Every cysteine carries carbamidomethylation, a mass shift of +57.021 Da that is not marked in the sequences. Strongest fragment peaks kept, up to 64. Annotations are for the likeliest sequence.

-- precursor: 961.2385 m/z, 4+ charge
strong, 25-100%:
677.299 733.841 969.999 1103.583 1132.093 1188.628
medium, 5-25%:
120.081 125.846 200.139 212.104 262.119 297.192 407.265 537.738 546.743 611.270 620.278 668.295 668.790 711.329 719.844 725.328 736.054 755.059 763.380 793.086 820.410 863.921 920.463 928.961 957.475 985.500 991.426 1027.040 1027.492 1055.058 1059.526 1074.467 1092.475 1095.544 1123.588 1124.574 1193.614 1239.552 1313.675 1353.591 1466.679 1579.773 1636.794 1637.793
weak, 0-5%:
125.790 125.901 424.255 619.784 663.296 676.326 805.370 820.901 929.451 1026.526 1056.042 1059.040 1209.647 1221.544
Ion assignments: y3 +LFK at 407.265, y10 at 1313.675, y12^2+ +PD at 763.380, y13^2+ +N at 820.410, y14^2+ +S at 863.921, y15^2+ +L at 920.463, y16^2+ +V at 969.999, y17^2+ +L at 1026.526, y18^2+ +G at 1055.058, y19^2+ +P at 1103.583, y19^3+ at 736.054, y20^2+ +G at 1132.093, y20^3+ at 755.059, y21^2+ +I at 1188.628, b7 at 805.370, b9 +DA at 991.426, b10 +T at 1092.475, b10^2+ at 546.743, b11 +F at 1239.552, b11^2+ at 620.278, b12 +N at 1353.591, b12^2+ at 677.299, b13 +I at 1466.679, b13^2+ at 733.841, b14 +I at 1579.773, b15 +G at 1636.794, y20-NH3^2+ at 1123.588, b10-H2O at 1074.467, b10-H2O^2+ at 537.738, b11-H2O at 1221.544, b11-H2O^2+ at 611.270, b12-H2O^2+ at 668.295, b12-NH3^2+ at 668.790, b13-NH3^2+ at 725.328, internal PN at 212.104, internal FN at 262.119, Imm-F at 120.081, b15 M+1 at 1637.793
Plausible peptides:
1. DPNPMHIDATFNIIGPGLVLSNPDRPCHQIDLFK (0.99)
Elemental formula: C171H265N47O50S2; Matched intensity: 81%; Backbone bonds with an ion: 17 of 33; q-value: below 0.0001; From protein: Glycine amidinotransferase, mitochondrial (Gatm, Q9D964); Protein's organism: Mus musculus; Observed mass: 3840.925 Da

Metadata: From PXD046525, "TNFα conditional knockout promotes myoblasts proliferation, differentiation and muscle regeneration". Organism: Mus musculus. Proteins were cut into peptides with trypsin. Mass spectrometer Orbitrap Exploris 480, fragmentation HCD.